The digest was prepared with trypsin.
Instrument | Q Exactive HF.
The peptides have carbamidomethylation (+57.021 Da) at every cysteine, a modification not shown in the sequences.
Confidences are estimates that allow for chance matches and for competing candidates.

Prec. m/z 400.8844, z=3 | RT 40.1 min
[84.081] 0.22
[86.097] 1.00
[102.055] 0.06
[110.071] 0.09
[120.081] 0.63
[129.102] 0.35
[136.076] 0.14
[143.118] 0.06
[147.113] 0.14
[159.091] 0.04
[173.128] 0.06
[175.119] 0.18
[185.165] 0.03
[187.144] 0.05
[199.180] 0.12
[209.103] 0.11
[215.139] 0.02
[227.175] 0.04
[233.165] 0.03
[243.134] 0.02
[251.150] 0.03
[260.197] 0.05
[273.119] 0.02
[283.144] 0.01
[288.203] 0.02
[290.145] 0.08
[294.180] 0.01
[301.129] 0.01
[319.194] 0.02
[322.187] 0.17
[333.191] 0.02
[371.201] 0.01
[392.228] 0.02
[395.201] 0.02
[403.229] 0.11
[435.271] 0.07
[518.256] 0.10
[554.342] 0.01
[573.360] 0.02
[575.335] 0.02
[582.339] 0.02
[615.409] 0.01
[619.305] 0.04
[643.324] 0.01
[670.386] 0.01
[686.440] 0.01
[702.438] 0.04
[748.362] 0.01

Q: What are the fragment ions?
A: 86.097 -> imm L/I, 120.081 -> imm F, 175.119 -> y1, 322.187 -> b3, 199.180 -> internal LL-28, 403.229 -> y3, 209.103 -> b2, 518.256 -> y4, 110.071 -> imm H, 290.145 -> y2, 435.271 -> b4, 619.305 -> y5, 227.175 -> internal LL, 251.150 -> internal HL, 333.191 -> b6-18(2+), 582.339 -> b5, 273.119 -> y2-17, 748.362 -> y6-18, 554.342 -> a5

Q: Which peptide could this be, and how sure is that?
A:
#1 AHLLFTDLDR [0.99]

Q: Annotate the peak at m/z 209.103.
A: The peak at m/z 209.103 belongs to b2, i.e. the first 2 residues (AH), charge 1+.

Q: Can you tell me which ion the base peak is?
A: The ion imm L/I accounts for m/z 86.097: the immonium ion of leucine or isoleucine.

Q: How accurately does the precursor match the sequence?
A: The theoretical value, m/z 400.8839, yields a relative error of +1.2 ppm.